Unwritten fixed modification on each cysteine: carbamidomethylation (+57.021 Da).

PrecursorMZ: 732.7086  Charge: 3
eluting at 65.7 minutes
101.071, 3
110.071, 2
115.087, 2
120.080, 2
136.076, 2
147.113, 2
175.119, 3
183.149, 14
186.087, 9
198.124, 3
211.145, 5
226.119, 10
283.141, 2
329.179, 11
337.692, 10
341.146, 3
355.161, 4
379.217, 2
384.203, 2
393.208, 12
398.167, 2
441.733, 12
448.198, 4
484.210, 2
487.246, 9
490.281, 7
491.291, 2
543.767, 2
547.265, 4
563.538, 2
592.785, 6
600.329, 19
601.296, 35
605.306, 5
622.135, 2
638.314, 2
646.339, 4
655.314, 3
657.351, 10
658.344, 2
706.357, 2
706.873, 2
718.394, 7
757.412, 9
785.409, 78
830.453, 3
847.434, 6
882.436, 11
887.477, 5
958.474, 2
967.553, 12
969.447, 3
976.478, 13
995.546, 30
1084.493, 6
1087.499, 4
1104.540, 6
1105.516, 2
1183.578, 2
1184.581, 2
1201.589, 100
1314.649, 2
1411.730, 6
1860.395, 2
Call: RAMAGLGQPLPQEELDAMIR [90%]
PTMs: none
Precursor mass error: -6.9 ppm
Matched intensity: 84%
Backbone bonds with an ion: 13 of 19
Source protein: Calmodulin-like protein 5 (CALML5, Q9NZT1)
Position in protein: 105-124
Residues the ladder does not order: R1-G5, A17-I19
Assigned peaks: 175.12 = y1 | 490.28 = y4 | 605.31 = y5 | 718.39 = y6 | 847.43 = y7 | 976.48 = y8 | 1104.54 = y9 | 1201.59 = y10 | 601.30 = y10^2 | 1411.73 = y12 | 487.25 = b5 | 600.33 = b6 | 657.35 = b7 | 329.18 = b7^2 | 785.41 = b8 | 393.21 = b8^2 | 441.73 = b9^2 | 995.55 = b10 | 958.47 = y8-H2O | 1087.50 = y9-NH3 | 543.77 = y9-H2O^2 | 1183.58 = y10-H2O | 592.79 = y10-NH3^2 | 384.20 = b8-H2O^2 | 757.41 = a8 | 967.55 = a10 | 183.15 = internal PL-CO | 186.09 = internal GQ | 198.12 = internal QP-CO | 211.15 = internal PL | 226.12 = internal QP | 283.14 = internal GQP | 355.16 = internal PQE | 101.07 = imm. Q | 1184.58 = y10-H2O+i
Probably co-isolated: YFHVVIAGPQDSPFEGGTFK (3+, m/z 732.69): 147.11 = y1 | 448.20 = b3 | 547.27 = b4 | 638.31 = y6 | 646.34 = b5 | 830.45 = b7 | 882.44 = y8 | 887.48 = b8 | 1084.49 = y10 | 1314.65 = b12

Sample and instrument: Sample source (organism): Homo sapiens. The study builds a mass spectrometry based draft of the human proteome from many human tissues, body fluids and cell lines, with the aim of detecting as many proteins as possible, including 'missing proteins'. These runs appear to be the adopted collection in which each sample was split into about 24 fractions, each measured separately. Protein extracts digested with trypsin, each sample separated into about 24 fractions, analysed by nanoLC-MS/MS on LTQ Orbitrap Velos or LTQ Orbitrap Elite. Digestion: trypsin. Fragmentation method: HCD.